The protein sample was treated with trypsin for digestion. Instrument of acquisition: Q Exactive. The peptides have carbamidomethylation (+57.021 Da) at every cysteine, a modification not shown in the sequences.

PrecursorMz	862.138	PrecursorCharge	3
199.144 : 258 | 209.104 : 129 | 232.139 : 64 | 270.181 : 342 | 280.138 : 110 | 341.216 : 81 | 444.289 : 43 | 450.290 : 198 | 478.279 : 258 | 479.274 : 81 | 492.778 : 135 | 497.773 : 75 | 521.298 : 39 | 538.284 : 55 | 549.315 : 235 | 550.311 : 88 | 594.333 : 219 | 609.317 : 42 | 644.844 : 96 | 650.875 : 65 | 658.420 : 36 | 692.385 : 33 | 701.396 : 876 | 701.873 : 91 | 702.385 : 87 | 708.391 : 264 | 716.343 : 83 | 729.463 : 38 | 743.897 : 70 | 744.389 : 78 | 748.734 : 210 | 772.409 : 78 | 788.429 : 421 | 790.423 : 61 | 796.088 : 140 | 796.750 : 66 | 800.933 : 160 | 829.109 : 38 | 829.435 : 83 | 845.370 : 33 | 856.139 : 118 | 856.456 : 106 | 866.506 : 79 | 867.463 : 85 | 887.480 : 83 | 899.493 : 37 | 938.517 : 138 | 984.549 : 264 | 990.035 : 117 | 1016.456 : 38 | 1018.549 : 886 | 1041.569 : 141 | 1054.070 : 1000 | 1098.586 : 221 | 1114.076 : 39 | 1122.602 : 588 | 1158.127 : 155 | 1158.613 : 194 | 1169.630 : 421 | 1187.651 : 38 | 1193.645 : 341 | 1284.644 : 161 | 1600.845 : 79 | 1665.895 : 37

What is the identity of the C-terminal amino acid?
The residue is arginine (R).

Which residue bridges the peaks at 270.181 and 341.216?
Between the peaks lies a gap of 71.035, matching alanine (A), for which the residue mass is 71.037.

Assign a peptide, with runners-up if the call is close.
VVAAHAGSARPAVLDAGGPVSGAELVGR (secure, 99%)

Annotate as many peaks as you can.
232.139 → y2
444.289 → y4
701.396 → y7
788.429 → y8
887.480 → y9
984.549 → y10
492.778 → y10 2+
1041.569 → y11
521.298 → y11 2+
1098.586 → y12
1169.630 → y13
1284.644 → y14
990.035 → y21 2+
1018.549 → y22 2+
1054.070 → y23 2+
1122.602 → y24 2+
1158.127 → y25 2+
1193.645 → y26 2+
796.088 → y26 3+
829.109 → y27 3+
199.144 → b2
270.181 → b3
341.216 → b4
478.279 → b5
549.315 → b6
1187.651 → b13
594.333 → b13 2+
650.875 → b14 2+
708.391 → b15 2+
743.897 → b16 2+
772.409 → b17 2+
1600.845 → b18
800.933 → b18 2+
1114.076 → y24-NH3 2+
856.139 → parent-H2O 3+
856.456 → parent-NH3 3+
209.104 → int. AH
280.138 → int. AAH